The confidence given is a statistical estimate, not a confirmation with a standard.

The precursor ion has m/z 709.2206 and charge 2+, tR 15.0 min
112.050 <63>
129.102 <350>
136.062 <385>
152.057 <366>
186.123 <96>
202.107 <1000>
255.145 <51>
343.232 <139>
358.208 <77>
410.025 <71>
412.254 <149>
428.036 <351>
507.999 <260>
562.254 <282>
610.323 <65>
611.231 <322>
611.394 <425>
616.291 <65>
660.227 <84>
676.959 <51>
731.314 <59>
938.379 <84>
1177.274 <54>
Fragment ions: 129.102 y(1)-H2O, 186.123 b(2), 255.145 b(3)-H3PO4, 358.208 y(4), 616.291 y(6), 660.227 parent-H3PO4(2+), 731.314 y(7)
Likeliest peptide: KGS(+79.97)S(+79.97)S(+79.97)DEEGGPK (very likely)
Modifications: phosphorylation on S3, phosphorylation on S4 and phosphorylation on S5
Precursor error: +1.3 ppm
Bond coverage: 4 of 11
Order not shown by the fragments: K1-G2, G9-K12

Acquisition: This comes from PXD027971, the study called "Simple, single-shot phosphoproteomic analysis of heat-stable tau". Species in the dataset: Macaca mulatta and Rattus norvegicus. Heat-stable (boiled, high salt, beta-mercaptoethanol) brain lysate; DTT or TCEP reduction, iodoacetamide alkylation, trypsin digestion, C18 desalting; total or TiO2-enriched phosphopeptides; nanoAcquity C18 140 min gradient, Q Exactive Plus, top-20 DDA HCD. The sample: material: dorsolateral prefrontal cortex; time: 28.6 years of age; age group: aged; extract: heat-stable fraction, TiO2 phosphopeptide enrichment. The protease used was trypsin.